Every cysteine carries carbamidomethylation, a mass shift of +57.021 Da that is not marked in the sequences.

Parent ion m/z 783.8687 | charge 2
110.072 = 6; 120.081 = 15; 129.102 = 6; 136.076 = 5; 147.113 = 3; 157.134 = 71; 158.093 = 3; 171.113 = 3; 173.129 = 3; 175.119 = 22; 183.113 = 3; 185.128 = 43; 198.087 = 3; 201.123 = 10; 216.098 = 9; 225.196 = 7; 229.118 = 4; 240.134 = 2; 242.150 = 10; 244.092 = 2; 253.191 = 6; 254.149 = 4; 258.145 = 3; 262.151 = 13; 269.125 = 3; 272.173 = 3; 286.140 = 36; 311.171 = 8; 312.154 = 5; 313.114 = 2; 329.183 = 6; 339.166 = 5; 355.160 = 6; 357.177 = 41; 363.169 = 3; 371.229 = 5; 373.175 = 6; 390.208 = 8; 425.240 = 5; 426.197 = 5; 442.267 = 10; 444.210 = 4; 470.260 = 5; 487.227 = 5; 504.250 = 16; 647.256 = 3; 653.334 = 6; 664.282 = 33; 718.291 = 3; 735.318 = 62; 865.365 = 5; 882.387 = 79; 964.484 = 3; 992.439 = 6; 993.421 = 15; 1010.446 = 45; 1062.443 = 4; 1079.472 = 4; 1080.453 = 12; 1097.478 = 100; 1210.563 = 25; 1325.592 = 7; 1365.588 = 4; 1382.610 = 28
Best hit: ALGDLSQFACNQSR (0.99)
Modifications: only the fixed ones | Intensity explained: 88% | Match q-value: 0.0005 | Observed mass: 1565.723 Da
Assignments: y1+ = 175.119, y2+ = 262.151, y3+ = 390.208, y4+ = 504.250, y5+ = 664.282, y6+ = 735.318, y7+ = 882.387, y8+ = 1010.446, y9+ = 1097.478, y10+ = 1210.563, y11+ = 1325.592, y12+ = 1382.610, b2+ = 185.128, b3+ = 242.150, b4+ = 357.177, b5+ = 470.260, y1-NH3+ = 158.093, y4-NH3+ = 487.227, y5-NH3+ = 647.256, y6-NH3+ = 718.291, y7-NH3+ = 865.365, y8-H2O+ = 992.439, y8-NH3+ = 993.421, y9-H2O+ = 1079.472, y9-NH3+ = 1080.453, y12-NH3+ = 1365.588, b4-H2O+ = 339.166, a2+ = 157.134, a4+ = 329.183, a5+ = 442.267, internal LG = 171.113, internal LS-CO = 173.129, internal LS-H2O = 183.113, internal SQ-H2O = 198.087, internal LS = 201.123, internal SQ = 216.098, internal DL = 229.118, internal LGD = 286.140, internal SQF = 363.169, internal DLSQ = 444.210, imm. F = 120.081

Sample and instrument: The study covers Spodoptera frugiperda and Trichoplusia ni. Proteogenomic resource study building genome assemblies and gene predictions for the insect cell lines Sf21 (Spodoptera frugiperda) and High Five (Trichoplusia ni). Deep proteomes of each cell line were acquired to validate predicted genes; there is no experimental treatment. Conditions of this sample: strain: Sf21; material: cells; extract: tryptic peptides, high pH reversed-phase prefractionated; method: MaxQuant Andromeda peak list, HCD FTMS. The digest was prepared with trypsin. Peaks come from MaxQuant's processed lists, in which most multiply charged fragments are given as 1+.